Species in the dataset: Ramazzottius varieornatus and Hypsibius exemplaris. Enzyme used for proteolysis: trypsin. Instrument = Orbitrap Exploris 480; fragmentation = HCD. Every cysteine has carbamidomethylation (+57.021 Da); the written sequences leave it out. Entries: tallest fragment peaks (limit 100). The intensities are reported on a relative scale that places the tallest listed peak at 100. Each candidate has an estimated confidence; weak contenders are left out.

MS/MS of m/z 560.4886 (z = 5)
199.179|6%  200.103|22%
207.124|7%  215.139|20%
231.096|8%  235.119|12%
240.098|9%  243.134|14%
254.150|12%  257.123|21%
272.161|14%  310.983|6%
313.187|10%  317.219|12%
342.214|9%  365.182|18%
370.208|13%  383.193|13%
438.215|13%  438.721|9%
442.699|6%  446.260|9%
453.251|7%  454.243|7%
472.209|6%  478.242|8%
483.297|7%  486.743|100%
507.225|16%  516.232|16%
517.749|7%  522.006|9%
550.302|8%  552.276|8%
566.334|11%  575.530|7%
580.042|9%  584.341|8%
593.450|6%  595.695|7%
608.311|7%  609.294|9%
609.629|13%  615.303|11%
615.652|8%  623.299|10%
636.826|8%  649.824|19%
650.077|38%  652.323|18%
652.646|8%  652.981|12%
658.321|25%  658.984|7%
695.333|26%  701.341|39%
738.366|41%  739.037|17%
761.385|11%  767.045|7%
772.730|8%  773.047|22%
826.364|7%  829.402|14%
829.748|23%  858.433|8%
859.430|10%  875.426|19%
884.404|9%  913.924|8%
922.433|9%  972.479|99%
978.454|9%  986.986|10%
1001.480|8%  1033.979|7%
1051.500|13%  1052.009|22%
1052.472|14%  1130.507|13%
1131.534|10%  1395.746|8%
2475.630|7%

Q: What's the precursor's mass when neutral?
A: The m/z less the proton mass (1.00728), all multiplied by 5, is 2797.407 Da.

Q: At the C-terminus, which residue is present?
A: Lysine (K)

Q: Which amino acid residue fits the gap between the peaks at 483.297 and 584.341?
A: A gap of 101.044 fits threonine (T), residue mass 101.048.

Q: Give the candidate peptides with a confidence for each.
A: IAQGLTLEEQGHHLEAVPHYEEGLK (0.99)

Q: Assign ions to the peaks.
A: 200.103 = internal AQ; 207.124 = internal PH-CO; 215.139 = internal LT; 235.119 = internal PH; 243.134 = internal LE; 254.150 = internal GLT-H2O; 257.123 = internal AQG; 272.161 = internal GLT; 313.187 = b3; 317.219 = y3; 342.214 = a4; 370.208 = b4; 438.215 = y7^2; 446.260 = y4; 483.297 = b5; 486.743 = y8^2; 566.334 = b6-H2O; 584.341 = b6; 615.303 = y16^3; 658.321 = y17^3; 701.341 = y18^3; 738.366 = y6; 739.037 = y19^3; 761.385 = y13^2; 858.433 = y15^2; 875.426 = y7; 972.479 = y8; 978.454 = y17-NH3^2; 986.986 = y17^2; 1051.500 = y18^2; 1052.009 = y18^2 M+1

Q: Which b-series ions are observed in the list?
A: b3, b4, b5 and b6.

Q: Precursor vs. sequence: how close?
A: Error in ppm: +1.1 (calculated m/z 560.4880).

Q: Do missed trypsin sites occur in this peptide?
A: No.

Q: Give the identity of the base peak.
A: The peak at m/z 486.743 belongs to y8^2, i.e. the last 8 residues (PHYEEGLK), charge 2+.